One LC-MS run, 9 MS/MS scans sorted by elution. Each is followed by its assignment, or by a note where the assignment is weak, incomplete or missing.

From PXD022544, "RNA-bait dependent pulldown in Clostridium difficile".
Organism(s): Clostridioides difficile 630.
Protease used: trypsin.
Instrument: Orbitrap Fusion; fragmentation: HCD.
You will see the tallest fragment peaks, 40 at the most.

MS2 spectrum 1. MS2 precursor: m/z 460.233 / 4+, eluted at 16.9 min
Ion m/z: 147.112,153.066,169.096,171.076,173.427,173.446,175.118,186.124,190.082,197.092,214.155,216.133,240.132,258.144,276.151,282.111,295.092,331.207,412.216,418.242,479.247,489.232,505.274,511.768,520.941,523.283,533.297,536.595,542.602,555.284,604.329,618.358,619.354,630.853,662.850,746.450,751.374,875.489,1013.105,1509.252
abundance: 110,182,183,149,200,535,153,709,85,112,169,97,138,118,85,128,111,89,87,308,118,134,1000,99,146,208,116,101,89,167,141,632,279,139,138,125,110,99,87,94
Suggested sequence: NVN[Deamidated]GQSKSM[Oxidation]EKLSSGVR
Chance of being right: 0.80
Competing matches: N[Deamidated]VNGQSKSM[Oxidation]EKLSSGVR, probability 0.05; none of these, probability 0.15
Annotation, assuming the first: 175.118 is y1 +R, 331.207 is y3 +GV, 418.242 is y4 +S, 505.274 is y5 +S, 618.358 is y6 +L, 746.450 is y7 +K, 875.489 is y8 +E, 511.768 is y9^2 +M[Oxidation], 555.284 is y10^2 +S, 662.850 is y12^2 +SK, 523.283 is y10-CH4SO^2, 630.853 is y12-CH4SO^2, 197.092 is b2-NH3, 186.124 is a2, 216.133 is SK internal, 240.132 is EK-H2O internal, 258.144 is EK internal

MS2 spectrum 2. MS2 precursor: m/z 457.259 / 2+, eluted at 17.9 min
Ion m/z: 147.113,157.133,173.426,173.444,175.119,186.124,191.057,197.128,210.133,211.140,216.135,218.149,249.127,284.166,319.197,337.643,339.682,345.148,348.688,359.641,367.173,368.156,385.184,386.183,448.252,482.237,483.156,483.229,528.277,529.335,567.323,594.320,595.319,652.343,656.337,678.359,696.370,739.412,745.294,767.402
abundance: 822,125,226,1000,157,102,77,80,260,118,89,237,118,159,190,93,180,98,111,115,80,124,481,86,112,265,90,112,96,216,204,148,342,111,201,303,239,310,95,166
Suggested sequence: [Acetyl]-ARDPITAK
Chance of being right: 0.85
Competing matches: none of these, probability 0.15
Modified residues: acetylation on the N-terminus | Theoretical neutral mass: 912.5029 Da
Annotation: 147.113 is y1 +K, 218.149 is y2 +A, 319.197 is y3 +T, 529.335 is y5 +PI, 385.184 is b3 +[Acetyl]-ARD, 482.237 is b4 +P, 595.319 is b5 +I, 696.370 is b6 +T, 348.688 is b6^2, 767.402 is b7 +A, 367.173 is b3-H2O, 368.156 is b3-NH3, 678.359 is b6-H2O, 339.682 is b6-H2O^2, 567.323 is a5, 739.412 is a7, 448.252 is prec-H2O^2

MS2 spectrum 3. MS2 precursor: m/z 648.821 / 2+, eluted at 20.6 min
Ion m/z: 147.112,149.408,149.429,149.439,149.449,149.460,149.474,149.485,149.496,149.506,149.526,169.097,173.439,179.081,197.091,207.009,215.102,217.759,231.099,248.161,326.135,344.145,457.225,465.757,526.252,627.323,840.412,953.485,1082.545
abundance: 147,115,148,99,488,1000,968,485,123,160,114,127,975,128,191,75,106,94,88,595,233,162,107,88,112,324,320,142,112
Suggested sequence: [Acetyl]-ATEIAKDYDTK
Chance of being right: 0.85
Competing matches: none of these, probability 0.15
Modified residues: acetylation on the N-terminus | Theoretical neutral mass: 1295.6245 Da
Annotation: 147.112 is y1 +K, 248.161 is y2 +T, 526.252 is y4 +YD, 840.412 is y7 +AKD, 953.485 is y8 +I, 1082.545 is y9 +E, 215.102 is b2 +[Acetyl]-AT, 344.145 is b3 +E, 457.225 is b4 +I, 197.091 is b2-H2O, 326.135 is b3-H2O

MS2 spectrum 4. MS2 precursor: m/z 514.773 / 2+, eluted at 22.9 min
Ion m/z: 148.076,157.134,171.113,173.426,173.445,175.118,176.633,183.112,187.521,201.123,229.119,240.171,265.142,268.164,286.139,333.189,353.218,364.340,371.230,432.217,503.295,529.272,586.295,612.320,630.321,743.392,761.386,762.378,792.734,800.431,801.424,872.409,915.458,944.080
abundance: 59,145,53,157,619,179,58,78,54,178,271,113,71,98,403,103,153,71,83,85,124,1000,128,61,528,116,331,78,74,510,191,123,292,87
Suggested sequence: LN[Deamidated]GLTPAGER
Chance of being right: 0.99
Competing matches: none found
Modified residues: deamidation on N2 | Theoretical neutral mass: 1027.5298 Da
Annotation: 175.118 is y1 +R, 432.217 is y4 +AGE, 529.272 is y5 +P, 265.142 is y5^2, 630.321 is y6 +T, 743.392 is y7 +L, 800.431 is y8 +G, 915.458 is y9 +N[Deamidated], 229.119 is b2 +LN[Deamidated], 286.139 is b3 +G, 612.320 is y6-H2O, 201.123 is a2, 171.113 is GL internal

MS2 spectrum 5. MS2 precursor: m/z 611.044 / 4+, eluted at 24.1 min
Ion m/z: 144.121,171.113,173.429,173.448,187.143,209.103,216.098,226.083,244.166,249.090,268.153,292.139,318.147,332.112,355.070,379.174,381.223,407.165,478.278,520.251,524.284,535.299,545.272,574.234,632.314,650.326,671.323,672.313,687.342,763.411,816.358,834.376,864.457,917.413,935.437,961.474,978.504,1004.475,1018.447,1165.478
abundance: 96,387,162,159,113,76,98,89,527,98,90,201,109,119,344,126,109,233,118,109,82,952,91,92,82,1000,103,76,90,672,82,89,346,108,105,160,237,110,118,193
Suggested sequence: GLM[Oxidation]TTIHAYTNDQNTLDGPHPK at M+1
Chance of being right: 0.80
Competing matches: GLM[Oxidation]TTIHAYTN[Deamidated]DQNTLDGPHPK, probability 0.05; none of these, probability 0.15
Deamidation and a 13C precursor both add about 1 Da.
Annotation, assuming the first: 244.166 is y2 +PK, 381.223 is y3 +H, 478.278 is y4 +P, 535.299 is y5 +G, 268.153 is y5^2, 650.326 is y6 +D, 763.411 is y7 +L, 864.457 is y8 +T, 978.504 is y9 +N, 171.113 is b2 +GL, 318.147 is b3 +M[Oxidation], 632.314 is y6-H2O, 961.474 is y9-NH3, 545.272 is y10-NH3^2, 209.103 is HA internal, 216.098 is TN internal, 249.090 is M[Oxidation]T internal, 292.139 is GPH internal, 407.165 is DGPH internal

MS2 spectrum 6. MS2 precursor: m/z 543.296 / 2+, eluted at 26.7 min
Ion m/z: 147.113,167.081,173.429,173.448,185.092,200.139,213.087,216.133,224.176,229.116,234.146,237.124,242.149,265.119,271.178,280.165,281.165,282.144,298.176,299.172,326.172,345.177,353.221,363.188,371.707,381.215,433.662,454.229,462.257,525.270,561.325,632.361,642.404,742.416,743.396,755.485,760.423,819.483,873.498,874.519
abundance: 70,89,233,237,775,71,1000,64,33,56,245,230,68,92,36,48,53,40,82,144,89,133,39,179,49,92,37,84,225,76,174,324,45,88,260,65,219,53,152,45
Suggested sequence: [Delta:H(2)C(2)]-DAIQAVVESK
Chance of being right: 0.90
Competing matches: none found
Modified residues: an acetaldehyde adduct on the N-terminus | Theoretical neutral mass: 1084.5764 Da
Annotation: 147.113 is y1 +K, 234.146 is y2 +S, 363.188 is y3 +E, 462.257 is y4 +V, 561.325 is y5 +V, 281.165 is y5^2, 632.361 is y6 +A, 760.423 is y7 +Q, 873.498 is y8 +I, 213.087 is b2 +[Delta:H(2)C(2)]-DA, 326.172 is b3 +I, 454.229 is b4 +Q, 525.270 is b5 +A, 216.133 is y2-H2O, 345.177 is y3-H2O, 742.416 is y7-H2O, 743.396 is y7-NH3, 371.707 is y7-H2O^2, 185.092 is a2, 298.176 is a3, 242.149 is IQ internal, 299.172 is QAV internal

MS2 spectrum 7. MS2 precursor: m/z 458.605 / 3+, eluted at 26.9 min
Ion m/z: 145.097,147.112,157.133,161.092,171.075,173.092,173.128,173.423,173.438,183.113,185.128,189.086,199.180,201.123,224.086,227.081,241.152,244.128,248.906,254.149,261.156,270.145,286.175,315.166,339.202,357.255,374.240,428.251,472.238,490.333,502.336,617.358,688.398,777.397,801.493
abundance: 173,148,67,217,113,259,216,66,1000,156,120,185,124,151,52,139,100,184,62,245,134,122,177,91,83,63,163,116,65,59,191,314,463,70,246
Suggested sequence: STVTALLAN[Deamidated]KLNK
Chance of being right: 0.98
Competing matches: none found
Modified residues: deamidation on N9 | Theoretical neutral mass: 1372.7926 Da
Annotation: 147.112 is y1 +K, 261.156 is y2 +N, 374.240 is y3 +L, 502.336 is y4 +K, 617.358 is y5 +N[Deamidated], 688.398 is y6 +A, 801.493 is y7 +L, 189.086 is b2 +ST, 244.128 is y2-NH3, 171.075 is b2-H2O, 270.145 is b3-H2O, 161.092 is a2, 145.097 is TA-CO internal, 157.133 is AL-CO internal, 173.092 is TA internal, 173.128 is TV-CO internal, 183.113 is TV-H2O internal, 185.128 is AL internal, 201.123 is TV internal, 286.175 is TAL internal, 315.166 is AN[Deamidated]K internal, 428.251 is LAN[Deamidated]K internal

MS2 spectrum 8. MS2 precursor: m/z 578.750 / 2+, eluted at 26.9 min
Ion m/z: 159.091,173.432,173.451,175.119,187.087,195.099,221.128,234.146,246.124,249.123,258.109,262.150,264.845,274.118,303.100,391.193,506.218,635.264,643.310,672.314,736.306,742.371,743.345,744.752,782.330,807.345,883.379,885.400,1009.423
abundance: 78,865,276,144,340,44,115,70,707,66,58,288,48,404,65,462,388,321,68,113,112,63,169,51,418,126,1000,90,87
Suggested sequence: SWTFEN[Deamidated]ESR
Chance of being right: 0.99
Competing matches: none found
Modified residues: deamidation on N6 | Theoretical neutral mass: 1155.4833 Da
Annotation: 175.119 is y1 +R, 262.150 is y2 +S, 391.193 is y3 +E, 506.218 is y4 +N[Deamidated], 635.264 is y5 +E, 782.330 is y6 +F, 883.379 is y7 +T, 274.118 is b2 +SW, 246.124 is a2, 221.128 is TF-CO internal, 249.123 is TF internal, 159.091 is immonium W

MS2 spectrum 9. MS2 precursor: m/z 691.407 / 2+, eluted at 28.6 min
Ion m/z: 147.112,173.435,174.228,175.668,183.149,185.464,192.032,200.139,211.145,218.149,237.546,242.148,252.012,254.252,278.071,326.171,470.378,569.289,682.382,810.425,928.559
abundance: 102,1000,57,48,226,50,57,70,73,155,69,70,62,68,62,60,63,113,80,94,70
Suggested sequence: [Delta:H(2)C(2)]-IADKDLQLQIAK
Chance of being right: 0.85
Competing matches: none of these, probability 0.15
Modified residues: an acetaldehyde adduct on the N-terminus | Theoretical neutral mass: 1380.7977 Da
Annotation: 147.112 is y1 +K, 218.149 is y2 +A, 928.559 is y8, 211.145 is b2 +[Delta:H(2)C(2)]-IA, 326.171 is b3 +D, 569.289 is b5 +KD, 682.382 is b6 +L, 810.425 is b7 +Q, 200.139 is y2-H2O, 183.149 is a2